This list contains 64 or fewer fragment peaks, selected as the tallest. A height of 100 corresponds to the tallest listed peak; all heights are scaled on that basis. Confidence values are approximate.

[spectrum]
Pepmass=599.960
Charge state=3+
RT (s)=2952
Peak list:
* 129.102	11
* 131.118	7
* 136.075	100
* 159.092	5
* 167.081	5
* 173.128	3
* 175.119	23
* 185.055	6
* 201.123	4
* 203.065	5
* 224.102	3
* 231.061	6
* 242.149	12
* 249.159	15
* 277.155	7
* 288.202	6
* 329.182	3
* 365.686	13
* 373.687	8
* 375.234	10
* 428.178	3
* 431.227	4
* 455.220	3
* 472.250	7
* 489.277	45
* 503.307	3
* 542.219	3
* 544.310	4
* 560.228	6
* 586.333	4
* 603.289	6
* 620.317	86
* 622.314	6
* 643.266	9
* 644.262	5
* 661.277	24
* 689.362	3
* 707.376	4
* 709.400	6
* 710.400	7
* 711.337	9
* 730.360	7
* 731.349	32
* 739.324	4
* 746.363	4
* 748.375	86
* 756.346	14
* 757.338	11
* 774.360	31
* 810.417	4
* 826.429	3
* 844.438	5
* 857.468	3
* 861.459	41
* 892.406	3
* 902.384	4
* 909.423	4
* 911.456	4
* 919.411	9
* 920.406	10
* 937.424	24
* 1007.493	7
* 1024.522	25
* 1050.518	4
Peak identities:
m/z 175.119: y1 +R
m/z 288.202: y2 +L
m/z 375.234: y3 +S
m/z 489.277: y4 +N
m/z 620.317: y5 +M
m/z 748.375: y6 +Q
m/z 861.459: y7 +L
m/z 1024.522: y8 +Y
m/z 231.061: b2 +DN(+0.98)
m/z 560.228: b5 +SKN
m/z 661.277: b6 +T
m/z 774.360: b7 +L
m/z 937.424: b8 +Y
m/z 472.250: y4-NH3
m/z 603.289: y5-NH3
m/z 730.360: y6-H2O
m/z 731.349: y6-NH3
m/z 365.686: y6-H2O 2+
m/z 844.438: y7-NH3
m/z 1007.493: y8-NH3
m/z 428.178: b4-H2O
m/z 542.219: b5-H2O
m/z 643.266: b6-H2O
m/z 756.346: b7-H2O
m/z 757.338: b7-NH3
m/z 919.411: b8-H2O
m/z 920.406: b8-NH3
m/z 203.065: a2
m/z 746.363: a7
m/z 909.423: a8
m/z 173.128: int SL-CO
m/z 201.123: int SL
m/z 242.149: int LQ
m/z 249.159: int LY-CO
m/z 277.155: int LY
m/z 329.182: int NTL
m/z 431.227: int SKNT
m/z 136.075: imm Y
Proposed sequence: DN(+0.98)SKNTLYLQMNSLR [0.90]
Explained intensity: 85%

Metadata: The biological source of the sample is Homo sapiens. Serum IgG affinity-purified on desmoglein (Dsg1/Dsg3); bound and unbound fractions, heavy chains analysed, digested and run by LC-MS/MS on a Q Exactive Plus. Conditions of this sample: material: serum antibodies; clinical group: pemphigus; extract: desmoglein affinity-purified (bound) fraction; method: LC-MS/MS, Q Exactive Plus. Digested with trypsin. Tandem mass spectra were obtained by HCD.